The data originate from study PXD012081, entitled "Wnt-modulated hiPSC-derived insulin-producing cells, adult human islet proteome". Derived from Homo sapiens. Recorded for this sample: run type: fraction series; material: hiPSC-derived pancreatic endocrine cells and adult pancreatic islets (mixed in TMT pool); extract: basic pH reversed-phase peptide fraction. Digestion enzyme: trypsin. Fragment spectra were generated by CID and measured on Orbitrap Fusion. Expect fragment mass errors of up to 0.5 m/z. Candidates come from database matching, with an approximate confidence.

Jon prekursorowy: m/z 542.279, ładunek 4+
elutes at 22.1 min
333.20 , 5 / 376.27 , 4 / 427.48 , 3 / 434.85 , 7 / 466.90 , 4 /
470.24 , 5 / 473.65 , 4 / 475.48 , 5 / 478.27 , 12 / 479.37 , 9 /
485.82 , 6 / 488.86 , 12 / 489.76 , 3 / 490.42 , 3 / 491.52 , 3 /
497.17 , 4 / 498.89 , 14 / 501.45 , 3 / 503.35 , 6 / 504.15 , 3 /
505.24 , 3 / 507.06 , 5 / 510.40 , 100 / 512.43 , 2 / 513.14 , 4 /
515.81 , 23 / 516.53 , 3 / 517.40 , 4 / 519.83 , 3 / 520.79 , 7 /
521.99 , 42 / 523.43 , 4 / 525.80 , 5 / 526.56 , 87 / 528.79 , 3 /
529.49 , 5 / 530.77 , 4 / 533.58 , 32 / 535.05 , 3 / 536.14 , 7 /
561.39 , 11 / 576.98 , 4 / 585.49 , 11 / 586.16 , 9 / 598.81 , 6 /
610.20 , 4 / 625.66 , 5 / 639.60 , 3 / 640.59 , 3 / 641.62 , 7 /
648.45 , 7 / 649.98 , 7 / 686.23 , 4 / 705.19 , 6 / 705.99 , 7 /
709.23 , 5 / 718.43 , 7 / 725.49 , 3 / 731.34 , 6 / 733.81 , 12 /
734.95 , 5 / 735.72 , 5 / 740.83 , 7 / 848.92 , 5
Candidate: [TMT6plex]-M[Oxidation]LLQHQAEVNATDHTGR (firm)
Calculated monoisotopic mass: 2165.0850 Da
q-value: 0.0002
Protein: Serine/threonine-protein phosphatase 6 regulatory ankyrin repeat subunit C (ANKRD52, Q8NB46)
Organism: Homo sapiens
Observed mass: 2165.087 Da
Fragment matches:
333.20 → y3
470.24 → y4
498.89 → b6 2+
521.99 → y14 3+
586.16 → y11 2+
686.23 → y6
731.34 → b4